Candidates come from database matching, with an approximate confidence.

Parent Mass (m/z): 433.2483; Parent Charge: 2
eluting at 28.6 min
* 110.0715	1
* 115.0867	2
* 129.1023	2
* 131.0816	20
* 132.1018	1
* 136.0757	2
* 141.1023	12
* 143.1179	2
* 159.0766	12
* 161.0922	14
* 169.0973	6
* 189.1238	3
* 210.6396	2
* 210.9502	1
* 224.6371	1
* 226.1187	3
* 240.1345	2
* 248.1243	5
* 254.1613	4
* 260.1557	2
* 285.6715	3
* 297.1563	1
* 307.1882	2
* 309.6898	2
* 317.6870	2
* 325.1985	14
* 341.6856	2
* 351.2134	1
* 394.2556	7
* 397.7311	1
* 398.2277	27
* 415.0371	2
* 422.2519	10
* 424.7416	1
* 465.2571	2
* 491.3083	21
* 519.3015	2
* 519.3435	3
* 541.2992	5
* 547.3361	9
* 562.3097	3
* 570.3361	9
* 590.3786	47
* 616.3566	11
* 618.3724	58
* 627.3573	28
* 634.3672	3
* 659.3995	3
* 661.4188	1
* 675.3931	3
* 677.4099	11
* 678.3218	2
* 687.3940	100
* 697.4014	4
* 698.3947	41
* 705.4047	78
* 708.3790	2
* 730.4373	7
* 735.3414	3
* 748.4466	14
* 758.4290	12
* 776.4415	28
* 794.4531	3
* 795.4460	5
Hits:
1) APRPPVSAA, confident, 99%
Modified residues: none; Formula: C38H64N12O11; Precursor error: +0.3 ppm; Intensity explained: 73%; Organism: Homo sapiens; Observed mass: 864.482 Da; Residues the ladder does not order: none
Peak labels: 161.0922 (y2) | 248.1243 (y3) | 541.2992 (y6) | 697.4014 (y7) | 794.4531 (y8) | 397.7311 (y8²⁺) | 169.0973 (b2) | 325.1985 (b3) | 422.2519 (b4) | 519.3015 (b5) | 260.1557 (b5²⁺) | 618.3724 (b6) | 309.6898 (b6²⁺) | 705.4047 (b7) | 776.4415 (b8) | 307.1882 (b3-H2O) | 687.3940 (b7-H2O) | 758.4290 (b8-H2O) | 141.1023 (a2) | 394.2556 (a4) | 491.3083 (a5) | 590.3786 (a6) | 677.4099 (a7) | 748.4466 (a8) | 131.0816 (SA-CO internal) | 159.0766 (SA internal) | 254.1613 (PR internal) | 351.2134 (PRP internal) | 547.3361 (PRPPV internal) | 634.3672 (PRPPVS internal)

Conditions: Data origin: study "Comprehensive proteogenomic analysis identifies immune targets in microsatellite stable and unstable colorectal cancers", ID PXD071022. The sample comes from Homo sapiens. The sample: material: primary tumor tissue (colon); clinical group: colorectal adenocarcinoma; extract: HLA class I peptides (W6/32 immunoprecipitation). Prep note: protease digestion skipped. Analysis was carried out on Orbitrap Ascend.